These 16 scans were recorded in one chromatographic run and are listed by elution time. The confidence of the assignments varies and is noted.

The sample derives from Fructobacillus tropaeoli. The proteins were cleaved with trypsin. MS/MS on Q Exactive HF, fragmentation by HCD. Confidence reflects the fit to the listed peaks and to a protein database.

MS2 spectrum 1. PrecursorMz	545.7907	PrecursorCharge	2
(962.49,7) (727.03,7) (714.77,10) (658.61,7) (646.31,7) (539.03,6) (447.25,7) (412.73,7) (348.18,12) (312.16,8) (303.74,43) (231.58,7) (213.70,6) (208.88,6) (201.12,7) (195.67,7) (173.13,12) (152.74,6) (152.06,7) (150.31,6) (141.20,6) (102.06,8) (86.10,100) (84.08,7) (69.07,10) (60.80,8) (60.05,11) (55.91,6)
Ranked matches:
1) ISEVNTVNSK (90%)
Explained intensity: 51%; Neutral mass: 1089.567 Da
Peak identities: 60.05 = Imm-S; 84.08 = Imm-K-NH3; 86.10 = Imm-L/I; 102.06 = Imm-E; 173.13 = a2; 201.12 = b2; 312.16 = b3-H2O; 348.18 = y3; 447.25 = y4

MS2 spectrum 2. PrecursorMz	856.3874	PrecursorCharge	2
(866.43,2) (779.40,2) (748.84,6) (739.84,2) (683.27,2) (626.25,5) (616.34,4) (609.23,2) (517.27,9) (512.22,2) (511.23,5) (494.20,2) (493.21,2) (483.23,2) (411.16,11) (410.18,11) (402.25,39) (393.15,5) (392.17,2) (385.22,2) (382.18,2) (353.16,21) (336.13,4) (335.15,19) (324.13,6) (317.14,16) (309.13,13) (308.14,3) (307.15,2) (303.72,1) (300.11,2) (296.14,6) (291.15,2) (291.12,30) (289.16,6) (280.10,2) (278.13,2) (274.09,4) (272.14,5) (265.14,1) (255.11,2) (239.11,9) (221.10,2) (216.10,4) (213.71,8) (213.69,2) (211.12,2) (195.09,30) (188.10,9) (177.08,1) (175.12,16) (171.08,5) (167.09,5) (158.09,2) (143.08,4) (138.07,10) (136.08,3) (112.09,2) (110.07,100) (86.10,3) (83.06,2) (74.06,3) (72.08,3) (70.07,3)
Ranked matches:
1) NTHGTDGYSYVDLNR (99%)
Explained intensity: 75%; Neutral mass: 1710.760 Da
Peak identities: 72.08 = Imm-V; 74.06 = Imm-T; 86.10 = Imm-L/I; 110.07 = Imm-H; 112.09 = Imm-R-NH3; 136.08 = Imm-Y; 158.09 = y1-NH3; 167.09 = HG-CO internal; 175.12 = y1; 188.10 = a2; 195.09 = HG internal; 211.12 = TH-CO internal; 216.10 = b2; 221.10 = TH-H2O internal; 239.11 = TH internal; 272.14 = y2-NH3; 278.13 = THG-H2O internal; 289.16 = y2; 296.14 = THG internal; 335.15 = b3-H2O; 353.16 = b3; 382.18 = a4; 385.22 = y3-NH3; 392.17 = b4-H2O; 393.15 = b4-NH3; 402.25 = y3; 410.18 = b4; 411.16 = HGTD internal; 483.23 = a5; 493.21 = b5-H2O; 494.20 = b5-NH3; 511.23 = b5; 517.27 = y4; 609.23 = b6-NH3; 616.34 = y5; 626.25 = b6; 683.27 = b7; 739.84 = y13-H2O 2+; 748.84 = y13 2+; 779.40 = y6; 866.43 = y7

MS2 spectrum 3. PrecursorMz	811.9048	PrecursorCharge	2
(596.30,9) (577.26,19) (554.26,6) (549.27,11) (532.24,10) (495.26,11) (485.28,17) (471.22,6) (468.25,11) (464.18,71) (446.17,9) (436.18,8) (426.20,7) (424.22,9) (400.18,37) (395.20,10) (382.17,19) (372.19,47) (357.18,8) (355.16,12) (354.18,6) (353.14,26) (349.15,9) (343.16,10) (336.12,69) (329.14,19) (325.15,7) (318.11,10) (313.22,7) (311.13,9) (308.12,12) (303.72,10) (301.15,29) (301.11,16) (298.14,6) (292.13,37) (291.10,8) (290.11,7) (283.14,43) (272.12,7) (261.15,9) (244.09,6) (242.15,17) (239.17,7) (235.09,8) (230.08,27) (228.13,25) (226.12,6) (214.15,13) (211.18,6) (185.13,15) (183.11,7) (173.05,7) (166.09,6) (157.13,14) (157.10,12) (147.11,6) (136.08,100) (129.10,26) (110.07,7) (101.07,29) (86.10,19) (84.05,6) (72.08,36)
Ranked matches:
1) GDGVAIATPTGSTAYNK (99%)
Explained intensity: 43%; Neutral mass: 1621.795 Da
Peak identities: 72.08 = Imm-V; 86.10 = Imm-L/I; 129.10 = y1-H2O; 136.08 = Imm-Y; 147.11 = y1; 173.05 = b2; 228.13 = GVA internal; 230.08 = b3; 261.15 = y2; 272.12 = DGV internal; 301.15 = a4; 311.13 = b4-H2O; 329.14 = b4; 343.16 = DGVA internal; 349.15 = AYN internal; 357.18 = TPTG internal; 372.19 = a5; 382.17 = b5-H2O; 400.18 = b5; 424.22 = y3; 495.26 = y4; 596.30 = y5

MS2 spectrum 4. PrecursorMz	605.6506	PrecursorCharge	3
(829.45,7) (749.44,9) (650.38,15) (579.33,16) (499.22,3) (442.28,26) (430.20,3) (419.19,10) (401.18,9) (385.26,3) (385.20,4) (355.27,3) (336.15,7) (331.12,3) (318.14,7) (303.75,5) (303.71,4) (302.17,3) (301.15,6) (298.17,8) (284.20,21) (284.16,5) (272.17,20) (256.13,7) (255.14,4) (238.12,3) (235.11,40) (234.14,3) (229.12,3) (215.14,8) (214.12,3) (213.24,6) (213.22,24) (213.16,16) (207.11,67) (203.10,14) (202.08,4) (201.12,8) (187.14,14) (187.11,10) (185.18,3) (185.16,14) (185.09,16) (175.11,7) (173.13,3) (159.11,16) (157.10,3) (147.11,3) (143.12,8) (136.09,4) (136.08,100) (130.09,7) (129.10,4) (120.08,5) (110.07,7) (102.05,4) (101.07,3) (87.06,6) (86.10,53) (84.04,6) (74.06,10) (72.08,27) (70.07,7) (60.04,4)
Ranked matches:
1) YATTISVNSEVAHGLPR (99%)
Explained intensity: 76%; Neutral mass: 1813.930 Da
Peak identities: 60.04 = Imm-S; 70.07 = Imm-P; 72.08 = Imm-V; 74.06 = Imm-T; 84.04 = Imm-E-H2O; 86.10 = Imm-L/I; 87.06 = Imm-N; 102.05 = Imm-E; 110.07 = Imm-H; 136.08 = Imm-Y; 159.11 = SV-CO internal; 173.13 = IS-CO internal; 175.11 = TT-CO internal; 185.09 = TT-H2O internal; 187.11 = SV internal; 187.14 = TI-CO internal; 201.12 = IS internal; 202.08 = NS internal; 203.10 = TT internal; 207.11 = a2; 214.12 = VN internal; 215.14 = TI internal; 229.12 = EV internal; 235.11 = b2; 255.14 = y2-NH3; 272.17 = y2; 284.16 = TIS-H2O internal; 301.15 = SVN internal; 302.17 = TIS internal; 318.14 = b3-H2O; 331.12 = NSE internal; 336.15 = b3; 385.26 = y3; 419.19 = b4-H2O; 442.28 = y4; 579.33 = y5; 650.38 = y6; 749.44 = y7

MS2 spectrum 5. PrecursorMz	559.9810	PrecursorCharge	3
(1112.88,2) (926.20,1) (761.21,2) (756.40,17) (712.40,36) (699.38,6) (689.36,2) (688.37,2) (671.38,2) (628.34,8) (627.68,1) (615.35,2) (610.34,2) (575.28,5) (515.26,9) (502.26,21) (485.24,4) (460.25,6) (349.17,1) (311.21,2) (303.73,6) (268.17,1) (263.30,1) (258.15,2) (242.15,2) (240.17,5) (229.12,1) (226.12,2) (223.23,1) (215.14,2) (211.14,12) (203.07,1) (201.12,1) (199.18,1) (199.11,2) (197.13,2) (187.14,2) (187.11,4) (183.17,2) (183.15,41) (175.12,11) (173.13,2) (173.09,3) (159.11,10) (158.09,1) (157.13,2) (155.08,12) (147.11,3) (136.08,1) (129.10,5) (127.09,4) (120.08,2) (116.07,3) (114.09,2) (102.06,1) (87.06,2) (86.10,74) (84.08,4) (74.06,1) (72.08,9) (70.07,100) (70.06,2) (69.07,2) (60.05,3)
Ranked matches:
1) RTGAEIAGPIPLPTER (99%)
Explained intensity: 77%; Neutral mass: 1676.921 Da
Peak identities: 70.07 = Imm-P; 74.06 = Imm-T; 86.10 = Imm-L/I; 102.06 = Imm-E; 127.09 = GP-CO internal; 155.08 = GP internal; 158.09 = b3 2+; 175.12 = y1; 183.15 = PI-CO internal; 199.11 = PT internal; 211.14 = PI internal; 226.12 = AGP internal; 242.15 = IAG internal; 268.17 = GPI internal; 485.24 = y4-NH3; 502.26 = y4; 515.26 = b5; 610.34 = b6-H2O; 615.35 = y5; 628.34 = b6; 671.38 = a7; 699.38 = b7; 712.40 = y6; 756.40 = b8

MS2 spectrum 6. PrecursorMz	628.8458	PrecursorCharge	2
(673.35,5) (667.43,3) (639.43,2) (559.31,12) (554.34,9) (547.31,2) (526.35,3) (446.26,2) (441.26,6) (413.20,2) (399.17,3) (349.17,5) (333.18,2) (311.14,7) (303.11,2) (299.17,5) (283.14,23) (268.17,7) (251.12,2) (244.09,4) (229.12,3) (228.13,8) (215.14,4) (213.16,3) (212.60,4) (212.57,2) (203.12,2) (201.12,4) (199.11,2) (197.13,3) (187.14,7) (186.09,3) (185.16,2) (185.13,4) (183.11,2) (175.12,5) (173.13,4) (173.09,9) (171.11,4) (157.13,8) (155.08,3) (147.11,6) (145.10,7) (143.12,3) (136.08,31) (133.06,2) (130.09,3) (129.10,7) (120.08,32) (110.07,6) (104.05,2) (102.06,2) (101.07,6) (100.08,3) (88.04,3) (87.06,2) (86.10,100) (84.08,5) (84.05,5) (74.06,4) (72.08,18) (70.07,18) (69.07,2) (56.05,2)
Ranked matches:
1) ATINALNPLSDK (90%)
Explained intensity: 43%; Neutral mass: 1255.677 Da
Peak identities: 70.07 = Imm-P; 74.06 = Imm-T; 84.08 = Imm-K-NH3; 86.10 = Imm-L/I; 87.06 = Imm-N; 88.04 = Imm-D; 129.10 = y1-H2O; 130.09 = y1-NH3; 145.10 = a2; 147.11 = y1; 155.08 = b2-H2O; 173.09 = b2; 268.17 = b3-H2O; 299.17 = INA internal; 349.17 = y3; 559.31 = y5; 673.35 = y6

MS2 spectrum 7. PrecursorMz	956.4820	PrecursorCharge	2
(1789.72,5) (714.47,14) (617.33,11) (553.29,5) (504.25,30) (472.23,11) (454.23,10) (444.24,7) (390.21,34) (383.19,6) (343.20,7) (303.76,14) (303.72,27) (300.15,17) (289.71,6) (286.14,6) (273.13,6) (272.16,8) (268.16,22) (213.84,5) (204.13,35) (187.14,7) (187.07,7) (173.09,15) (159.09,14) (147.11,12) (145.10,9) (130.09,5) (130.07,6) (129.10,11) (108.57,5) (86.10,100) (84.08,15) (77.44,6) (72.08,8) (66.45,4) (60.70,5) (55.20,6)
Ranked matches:
1) ATIGEVGNSEHSLINWGK (90%)
Explained intensity: 75%; Neutral mass: 1910.949 Da
Peak identities: 72.08 = Imm-V; 84.08 = Imm-K-NH3; 86.10 = Imm-L/I; 129.10 = y1-H2O; 130.09 = y1-NH3; 145.10 = a2; 147.11 = y1; 159.09 = Imm-W; 173.09 = b2; 187.07 = GE internal; 204.13 = y2; 268.16 = b3-H2O; 286.14 = GEV internal; 300.15 = IGE internal; 343.20 = b4; 390.21 = y3; 444.24 = a5; 454.23 = b5-H2O; 472.23 = b5; 504.25 = y4; 553.29 = b6-H2O; 617.33 = y5

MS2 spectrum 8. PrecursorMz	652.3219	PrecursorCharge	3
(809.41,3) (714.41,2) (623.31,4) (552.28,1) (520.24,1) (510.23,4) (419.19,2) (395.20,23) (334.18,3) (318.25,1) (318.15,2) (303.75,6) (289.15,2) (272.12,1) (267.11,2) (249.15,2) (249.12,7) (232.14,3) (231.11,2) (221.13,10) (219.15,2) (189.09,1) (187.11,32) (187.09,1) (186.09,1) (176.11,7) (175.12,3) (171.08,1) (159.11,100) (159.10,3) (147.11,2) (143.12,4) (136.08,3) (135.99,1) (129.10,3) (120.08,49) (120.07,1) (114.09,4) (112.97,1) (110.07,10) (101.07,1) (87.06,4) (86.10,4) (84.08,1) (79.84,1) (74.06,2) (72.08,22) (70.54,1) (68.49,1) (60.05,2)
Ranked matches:
1) SVFTSTTEHGVSVLDYGR (90%)
Explained intensity: 83%; Neutral mass: 1953.944 Da
Peak identities: 60.05 = a1; 72.08 = Imm-V; 74.06 = Imm-T; 86.10 = Imm-L/I; 110.07 = Imm-H; 120.08 = Imm-F; 136.08 = Imm-Y; 159.11 = a2; 171.08 = TS-H2O internal; 175.12 = y1; 187.11 = b2; 189.09 = TS internal; 221.13 = FT-CO internal; 231.11 = FT-H2O internal; 232.14 = y2; 249.12 = FT internal; 267.11 = EH internal; 334.18 = b3; 395.20 = y3; 510.23 = y4; 623.31 = y17 3+; 809.41 = y7

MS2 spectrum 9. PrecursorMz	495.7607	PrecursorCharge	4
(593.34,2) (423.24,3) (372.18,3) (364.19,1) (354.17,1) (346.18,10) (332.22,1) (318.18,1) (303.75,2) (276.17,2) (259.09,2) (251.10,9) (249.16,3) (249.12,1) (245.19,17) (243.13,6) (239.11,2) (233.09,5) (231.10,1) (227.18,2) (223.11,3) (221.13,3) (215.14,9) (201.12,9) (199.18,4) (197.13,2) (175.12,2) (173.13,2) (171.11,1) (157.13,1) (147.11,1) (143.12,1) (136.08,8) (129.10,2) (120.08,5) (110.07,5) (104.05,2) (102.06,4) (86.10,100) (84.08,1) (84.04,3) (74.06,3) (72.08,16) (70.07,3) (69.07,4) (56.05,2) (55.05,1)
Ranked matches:
1) IEEIEAVTHHDIVAFTR (90%)
Explained intensity: 69%; Neutral mass: 1979.014 Da
Peak identities: 72.08 = Imm-V; 74.06 = Imm-T; 84.04 = Imm-E-H2O; 86.10 = Imm-L/I; 102.06 = Imm-E; 110.07 = Imm-H; 120.08 = Imm-F; 143.12 = AV-CO internal; 171.11 = AV internal; 173.13 = VT-CO internal; 175.12 = y1; 201.12 = VT internal; 215.14 = a2; 221.13 = FT-CO internal; 231.10 = EE-CO internal; 239.11 = TH internal; 243.13 = b2; 249.12 = FT internal; 259.09 = EE internal; 276.17 = y2; 318.18 = VAF internal; 354.17 = b3-H2O; 372.18 = b3; 423.24 = y3; 593.34 = y5

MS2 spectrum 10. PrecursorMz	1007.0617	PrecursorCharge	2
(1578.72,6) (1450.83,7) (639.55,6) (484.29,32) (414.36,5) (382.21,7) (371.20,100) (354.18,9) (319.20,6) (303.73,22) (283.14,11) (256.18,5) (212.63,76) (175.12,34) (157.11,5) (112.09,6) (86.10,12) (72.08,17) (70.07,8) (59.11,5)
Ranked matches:
1) RVDIPSYEVVPGQVISVR (60%)
Neutral mass: 2012.109 Da
Peak identities: 70.07 = Imm-P; 72.08 = Imm-V; 86.10 = Imm-L/I; 112.09 = Imm-R-NH3; 157.11 = y1-H2O; 175.12 = y1; 256.18 = b2; 283.14 = PGQ internal; 354.18 = b3-NH3; 371.20 = b3; 382.21 = VPGQ internal; 484.29 = b4

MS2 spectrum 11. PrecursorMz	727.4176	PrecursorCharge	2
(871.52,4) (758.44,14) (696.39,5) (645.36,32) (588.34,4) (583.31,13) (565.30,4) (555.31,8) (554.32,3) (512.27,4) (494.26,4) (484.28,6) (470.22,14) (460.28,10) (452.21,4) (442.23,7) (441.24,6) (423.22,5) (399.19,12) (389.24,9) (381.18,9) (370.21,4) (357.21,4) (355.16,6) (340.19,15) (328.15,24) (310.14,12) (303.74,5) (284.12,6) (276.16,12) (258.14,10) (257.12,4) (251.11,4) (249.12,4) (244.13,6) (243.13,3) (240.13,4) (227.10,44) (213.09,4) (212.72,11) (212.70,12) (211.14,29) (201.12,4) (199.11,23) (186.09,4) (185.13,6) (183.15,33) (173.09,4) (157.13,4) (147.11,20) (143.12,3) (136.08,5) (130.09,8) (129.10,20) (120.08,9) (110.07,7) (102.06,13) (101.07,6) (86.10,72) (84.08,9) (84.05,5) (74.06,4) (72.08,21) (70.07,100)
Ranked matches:
1) LPETAALLGQALEK (99%)
Explained intensity: 85%; Neutral mass: 1452.821 Da
Peak identities: 70.07 = Imm-P; 74.06 = Imm-T; 84.05 = Imm-E-H2O; 84.08 = Imm-K-NH3; 86.10 = Imm-L/I; 101.07 = Imm-Q; 102.06 = Imm-E; 129.10 = y1-H2O; 130.09 = y1-NH3; 147.11 = y1; 157.13 = AL-CO internal; 173.09 = TA internal; 183.15 = a2; 185.13 = AL internal; 186.09 = GQ internal; 199.11 = PE-CO internal; 211.14 = b2; 227.10 = PE internal; 243.13 = LE internal; 244.13 = TAA internal; 257.12 = GQA internal; 258.14 = y2-H2O; 276.16 = y2; 310.14 = PET-H2O internal; 328.15 = PET internal; 340.19 = b3; 357.21 = TAAL internal; 370.21 = LGQA internal; 389.24 = y3; 399.19 = PETA internal; 423.22 = b4-H2O; 441.24 = b4; 442.23 = QALE internal; 460.28 = y4; 470.22 = PETAA internal; 484.28 = a5; 494.26 = b5-H2O; 512.27 = b5; 555.31 = a6; 565.30 = b6-H2O; 583.31 = b6; 588.34 = y5; 645.36 = y6; 696.39 = b7; 758.44 = y7; 871.52 = y8

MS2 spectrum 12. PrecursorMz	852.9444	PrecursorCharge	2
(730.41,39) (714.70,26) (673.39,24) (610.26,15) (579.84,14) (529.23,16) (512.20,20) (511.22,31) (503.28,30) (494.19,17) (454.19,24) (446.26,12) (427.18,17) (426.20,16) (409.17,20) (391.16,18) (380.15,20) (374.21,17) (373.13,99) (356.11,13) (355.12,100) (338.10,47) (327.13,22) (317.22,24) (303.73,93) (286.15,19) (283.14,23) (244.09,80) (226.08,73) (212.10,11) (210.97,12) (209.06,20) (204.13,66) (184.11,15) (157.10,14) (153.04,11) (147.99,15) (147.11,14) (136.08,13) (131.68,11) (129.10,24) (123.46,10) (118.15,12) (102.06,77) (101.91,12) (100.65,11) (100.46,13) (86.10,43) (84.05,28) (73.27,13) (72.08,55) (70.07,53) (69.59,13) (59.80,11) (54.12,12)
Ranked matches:
1) ENEVGVYALGGLGEIGK (99%)
Explained intensity: 60%; Neutral mass: 1703.874 Da
Peak identities: 72.08 = Imm-V; 84.05 = Imm-E-H2O; 86.10 = Imm-L/I; 102.06 = a1; 129.10 = y1-H2O; 136.08 = Imm-Y; 147.11 = y1; 157.10 = VG internal; 204.13 = y2; 226.08 = b2-H2O; 244.09 = b2; 317.22 = y3; 355.12 = b3-H2O; 356.11 = b3-NH3; 373.13 = b3; 446.26 = y4; 454.19 = b4-H2O; 503.28 = y5; 511.22 = b5-H2O; 512.20 = b5-NH3; 529.23 = b5; 579.84 = y12-H2O 2+; 673.39 = y7; 730.41 = y8

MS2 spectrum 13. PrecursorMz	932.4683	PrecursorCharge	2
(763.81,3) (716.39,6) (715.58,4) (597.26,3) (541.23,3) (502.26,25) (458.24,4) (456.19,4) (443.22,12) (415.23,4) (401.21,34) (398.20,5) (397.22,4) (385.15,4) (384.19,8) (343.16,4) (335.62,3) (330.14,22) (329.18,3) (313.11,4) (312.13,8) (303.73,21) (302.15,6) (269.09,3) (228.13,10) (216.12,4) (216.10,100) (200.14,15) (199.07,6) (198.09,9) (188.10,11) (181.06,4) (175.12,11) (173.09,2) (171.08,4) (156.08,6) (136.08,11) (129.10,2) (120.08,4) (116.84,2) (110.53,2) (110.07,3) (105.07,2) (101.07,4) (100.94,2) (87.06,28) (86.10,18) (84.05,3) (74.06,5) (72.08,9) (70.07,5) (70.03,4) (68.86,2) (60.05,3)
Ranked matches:
1) NTNIDGVFGVMTITPER (90%)
Explained intensity: 77%; Neutral mass: 1862.922 Da
Peak identities: 70.07 = Imm-P; 72.08 = Imm-V; 74.06 = Imm-T; 84.05 = Imm-E-H2O; 86.10 = Imm-L/I; 87.06 = a1; 120.08 = Imm-F; 175.12 = y1; 188.10 = a2; 198.09 = b2-H2O; 199.07 = b2-NH3; 200.14 = NI-CO internal; 216.10 = b2; 228.13 = NI internal; 302.15 = a3; 312.13 = b3-H2O; 313.11 = b3-NH3; 329.18 = TNI internal; 330.14 = b3; 343.16 = NID internal; 384.19 = y3-NH3; 401.21 = y3; 415.23 = a4; 443.22 = b4; 502.26 = y4; 541.23 = b5-NH3; 597.26 = b6-H2O; 716.39 = y6

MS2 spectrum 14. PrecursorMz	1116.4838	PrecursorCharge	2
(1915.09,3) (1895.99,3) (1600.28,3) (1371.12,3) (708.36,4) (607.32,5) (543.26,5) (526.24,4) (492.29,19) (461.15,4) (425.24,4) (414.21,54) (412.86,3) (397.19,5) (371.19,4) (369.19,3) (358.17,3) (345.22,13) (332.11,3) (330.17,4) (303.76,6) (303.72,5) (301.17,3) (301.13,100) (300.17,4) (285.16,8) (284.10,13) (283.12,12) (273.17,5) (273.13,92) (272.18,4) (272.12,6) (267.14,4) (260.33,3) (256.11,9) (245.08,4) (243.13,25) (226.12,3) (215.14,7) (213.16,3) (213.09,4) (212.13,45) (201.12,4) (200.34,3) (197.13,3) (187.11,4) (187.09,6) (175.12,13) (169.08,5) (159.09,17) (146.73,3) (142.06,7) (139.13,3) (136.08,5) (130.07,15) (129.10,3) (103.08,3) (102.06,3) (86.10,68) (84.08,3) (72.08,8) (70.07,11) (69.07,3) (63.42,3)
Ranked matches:
1) NWIESDEYSGPDMTDFGLR (90%)
Explained intensity: 68%; Neutral mass: 2230.953 Da
Peak identities: 70.07 = Imm-P; 86.10 = Imm-L/I; 102.06 = Imm-E; 136.08 = Imm-Y; 159.09 = Imm-W; 175.12 = y1; 213.09 = PD internal; 215.14 = IE-CO internal; 243.13 = IE internal; 245.08 = DE internal; 272.18 = WI-CO internal; 273.13 = a2; 283.12 = b2-H2O; 300.17 = WI internal; 301.13 = b2; 330.17 = IES internal; 332.11 = ESD internal; 345.22 = y3; 397.19 = b3-NH3; 414.21 = b3; 461.15 = ESDE internal; 492.29 = y4; 543.26 = b4; 607.32 = y5; 708.36 = y6

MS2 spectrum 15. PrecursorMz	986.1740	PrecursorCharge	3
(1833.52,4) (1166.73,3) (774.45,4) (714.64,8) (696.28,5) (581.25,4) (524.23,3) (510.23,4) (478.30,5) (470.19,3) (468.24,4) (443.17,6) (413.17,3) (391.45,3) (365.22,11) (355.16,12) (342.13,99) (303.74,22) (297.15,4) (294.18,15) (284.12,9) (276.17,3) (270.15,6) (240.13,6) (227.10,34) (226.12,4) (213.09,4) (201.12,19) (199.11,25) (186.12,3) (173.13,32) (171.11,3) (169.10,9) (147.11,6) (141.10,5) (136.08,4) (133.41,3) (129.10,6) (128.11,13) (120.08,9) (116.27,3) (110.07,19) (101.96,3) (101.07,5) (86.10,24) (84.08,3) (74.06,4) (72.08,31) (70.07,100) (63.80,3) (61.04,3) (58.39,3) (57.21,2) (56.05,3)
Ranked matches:
1) VTPEDPAADLVGGFELAHLSYPAQLAFK (60%)
Neutral mass: 2955.500 Da
Peak identities: 70.07 = Imm-P; 72.08 = Imm-V; 74.06 = y1 2+; 84.08 = Imm-K-NH3; 86.10 = Imm-L/I; 101.07 = Imm-Q; 110.07 = Imm-H; 120.08 = Imm-F; 129.10 = y1-H2O; 136.08 = Imm-Y; 141.10 = PA-CO internal; 147.11 = y1; 169.10 = PA internal; 171.11 = TP-CO internal; 173.13 = a2; 199.11 = TP internal; 201.12 = b2; 213.09 = DP internal; 227.10 = PE internal; 240.13 = PAA internal; 276.17 = y2-H2O; 284.12 = DPA internal; 294.18 = y2; 297.15 = PAQ internal; 342.13 = PED internal; 355.16 = DPAA internal; 365.22 = y3; 413.17 = EDPA internal; 443.17 = TPED internal; 468.24 = PAADL internal; 478.30 = y4; 524.23 = b5-H2O; 774.45 = y7

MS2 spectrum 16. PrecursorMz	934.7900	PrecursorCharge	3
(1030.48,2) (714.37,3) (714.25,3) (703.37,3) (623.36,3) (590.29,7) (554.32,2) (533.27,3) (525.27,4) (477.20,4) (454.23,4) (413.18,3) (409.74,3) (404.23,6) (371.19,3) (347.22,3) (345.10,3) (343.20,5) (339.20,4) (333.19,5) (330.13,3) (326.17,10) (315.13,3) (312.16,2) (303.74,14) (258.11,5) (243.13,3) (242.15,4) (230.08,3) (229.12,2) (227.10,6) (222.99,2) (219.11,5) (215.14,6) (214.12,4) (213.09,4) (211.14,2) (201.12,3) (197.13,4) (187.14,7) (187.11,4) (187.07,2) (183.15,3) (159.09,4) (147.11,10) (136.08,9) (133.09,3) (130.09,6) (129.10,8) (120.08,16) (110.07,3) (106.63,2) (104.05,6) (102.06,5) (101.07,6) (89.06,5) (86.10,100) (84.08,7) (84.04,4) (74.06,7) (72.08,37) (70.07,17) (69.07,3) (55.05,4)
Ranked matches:
1) DPIQAGTGFDLTIDNDANVAALGEAWK (90%)
Explained intensity: 75%; Neutral mass: 2801.348 Da
Peak identities: 70.07 = Imm-P; 72.08 = Imm-V; 74.06 = y1 2+; 84.04 = Imm-E-H2O; 84.08 = Imm-K-NH3; 86.10 = Imm-L/I; 101.07 = Imm-Q; 102.06 = Imm-E; 120.08 = Imm-F; 129.10 = y1-H2O; 130.09 = y1-NH3; 147.11 = y1; 159.09 = Imm-W; 183.15 = PI-CO internal; 187.07 = DA internal; 187.14 = LT-CO internal; 197.13 = LT-H2O internal; 201.12 = DL-CO internal; 211.14 = PI internal; 213.09 = b2; 214.12 = NV internal; 215.14 = LT internal; 229.12 = DL internal; 230.08 = DN internal; 242.15 = IQ internal; 258.11 = GEA internal; 326.17 = b3; 333.19 = y2; 339.20 = PIQ internal; 345.10 = DND internal; 371.19 = ALGE internal; 404.23 = y3; 454.23 = b4; 525.27 = b5; 533.27 = y4; 590.29 = y5; 703.37 = y6